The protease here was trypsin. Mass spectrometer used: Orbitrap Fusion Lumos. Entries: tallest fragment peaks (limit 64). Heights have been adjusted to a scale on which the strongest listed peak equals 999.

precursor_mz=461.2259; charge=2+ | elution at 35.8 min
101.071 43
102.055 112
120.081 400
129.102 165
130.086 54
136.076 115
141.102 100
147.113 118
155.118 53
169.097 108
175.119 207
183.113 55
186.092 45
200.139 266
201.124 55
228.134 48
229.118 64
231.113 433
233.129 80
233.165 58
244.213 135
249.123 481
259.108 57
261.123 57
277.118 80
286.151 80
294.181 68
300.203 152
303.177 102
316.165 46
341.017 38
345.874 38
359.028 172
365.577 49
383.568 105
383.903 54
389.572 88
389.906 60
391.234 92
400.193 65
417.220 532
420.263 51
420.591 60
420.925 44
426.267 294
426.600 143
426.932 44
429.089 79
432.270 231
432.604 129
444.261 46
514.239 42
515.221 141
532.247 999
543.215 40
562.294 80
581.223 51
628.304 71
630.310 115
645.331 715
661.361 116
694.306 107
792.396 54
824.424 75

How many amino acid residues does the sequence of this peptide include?
7 residues in total.

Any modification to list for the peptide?
The answer is no.

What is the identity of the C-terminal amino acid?
Arginine, i.e. R.

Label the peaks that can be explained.
175.12: y1, 303.18: y2, 417.22: y3, 532.25: y4, 645.33: y5, 792.40: y6, 277.12: b2, 286.15: y2-NH3, 400.19: y3-NH3, 514.24: y4-H2O, 515.22: y4-NH3, 628.30: y5-NH3, 259.11: b2-H2O, 102.06: a1, 249.12: a2, 201.12: int(LD-CO), 229.12: int(LD), 101.07: imm Q, 120.08: imm F

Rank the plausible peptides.
EFLDNQR - 99%

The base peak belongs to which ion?
Peak m/z 532.247 -> y4: the last 4 residues (DNQR), charge 1+.

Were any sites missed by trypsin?
None present.

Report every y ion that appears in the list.
y1, y2, y3, y4, y5 and y6.